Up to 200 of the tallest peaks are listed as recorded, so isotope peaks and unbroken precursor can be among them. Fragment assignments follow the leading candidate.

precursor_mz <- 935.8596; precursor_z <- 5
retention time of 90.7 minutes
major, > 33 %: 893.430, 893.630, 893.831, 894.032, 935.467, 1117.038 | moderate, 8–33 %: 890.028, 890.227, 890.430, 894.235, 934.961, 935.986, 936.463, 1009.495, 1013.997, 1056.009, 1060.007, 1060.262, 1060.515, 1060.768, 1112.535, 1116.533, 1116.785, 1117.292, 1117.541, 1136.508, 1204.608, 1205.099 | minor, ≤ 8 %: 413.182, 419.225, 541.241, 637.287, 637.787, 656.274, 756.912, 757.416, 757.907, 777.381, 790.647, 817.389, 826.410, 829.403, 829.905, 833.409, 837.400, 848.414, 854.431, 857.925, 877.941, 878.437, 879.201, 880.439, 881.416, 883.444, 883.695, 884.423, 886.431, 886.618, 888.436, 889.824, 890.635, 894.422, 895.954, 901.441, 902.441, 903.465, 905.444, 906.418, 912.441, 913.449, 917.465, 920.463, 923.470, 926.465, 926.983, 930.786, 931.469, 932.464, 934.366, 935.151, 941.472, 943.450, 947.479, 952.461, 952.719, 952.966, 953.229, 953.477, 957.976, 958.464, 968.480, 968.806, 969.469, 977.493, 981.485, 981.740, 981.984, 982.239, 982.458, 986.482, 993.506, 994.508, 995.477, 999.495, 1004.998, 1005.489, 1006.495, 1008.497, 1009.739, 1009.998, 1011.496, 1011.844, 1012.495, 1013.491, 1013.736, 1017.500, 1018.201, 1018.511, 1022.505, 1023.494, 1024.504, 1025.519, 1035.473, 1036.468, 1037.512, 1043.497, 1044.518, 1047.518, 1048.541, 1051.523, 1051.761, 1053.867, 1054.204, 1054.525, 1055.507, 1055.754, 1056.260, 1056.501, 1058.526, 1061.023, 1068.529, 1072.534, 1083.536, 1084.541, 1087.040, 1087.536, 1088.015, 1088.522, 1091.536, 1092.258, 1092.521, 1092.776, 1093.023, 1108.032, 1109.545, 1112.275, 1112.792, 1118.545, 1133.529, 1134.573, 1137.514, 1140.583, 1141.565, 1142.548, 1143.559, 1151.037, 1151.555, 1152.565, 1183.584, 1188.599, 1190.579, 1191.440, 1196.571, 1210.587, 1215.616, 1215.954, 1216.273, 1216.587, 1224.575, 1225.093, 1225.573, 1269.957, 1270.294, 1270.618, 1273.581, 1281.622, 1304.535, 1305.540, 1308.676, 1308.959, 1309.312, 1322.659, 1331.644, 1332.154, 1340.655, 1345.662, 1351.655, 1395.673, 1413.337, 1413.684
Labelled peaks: 419.225 is y4, 777.381 is y7, 906.418 is y8, 1136.508 is y10, 637.287 is y11^2, 829.403 is y15^2, 957.976 is y17^2, 1022.505 is y18^2, 1151.037 is y20^2, 1224.575 is y21^2, 1331.644 is y23^2, 1395.673 is y24^2, 930.786 is y24^3, 968.480 is y25^3, 1053.867 is y27^3, 1134.573 is y29^3, 1215.616 is y31^3, 1269.957 is y32^3, 893.430 is y37^5, 1044.518 is b25^3, 932.464 is parent-NH3^5, 637.787 is y11^2 iso1, 829.905 is y15^2 iso1, 893.630 is y37^5 iso1, 893.831 is y37^5 iso2, 894.032 is y37^5 iso3, 968.806 is y25^3 iso1, 1054.204 is y27^3 iso1, 1137.514 is y10 iso1, 1215.954 is y31^3 iso1, 1270.294 is y32^3 iso1, 1270.618 is y32^3 iso2, 1332.154 is y23^2 iso1
Ranked matches:
1) IVPEWQDYDQEIKQLQTLFQEEKELGTLHTEETQEGSQK - very likely, 90%
Mods: none; Molecular formula: C205H316N52O73; Precursor error: +0.1 ppm; Intensity explained: 30%; Cleavages seen: 19 of 38; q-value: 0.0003; Taxon: Mus musculus; Precursor neutral mass: 4674.262 Da; Order taken from the database: I1-V2, P3-D7, D9-Q10, E11-I12, K13-Q14, T17-L18, Q20-E21, K23-E24, G26-L28, T30-E31, T33-E35, G36-K39

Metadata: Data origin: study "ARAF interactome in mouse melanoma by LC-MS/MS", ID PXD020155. Organism: Mus musculus. Recorded for this sample: strain: NRAS-mutated mouse melanoma cells; material: cultured melanoma cells; medium: HAM F-12 with 10% fetal bovine serum; extract: anti-ARAF immunoprecipitation, on-bead tryptic digest. Proteolysis was carried out with trypsin. Instrument and fragmentation method: Q Exactive HF-X, HCD.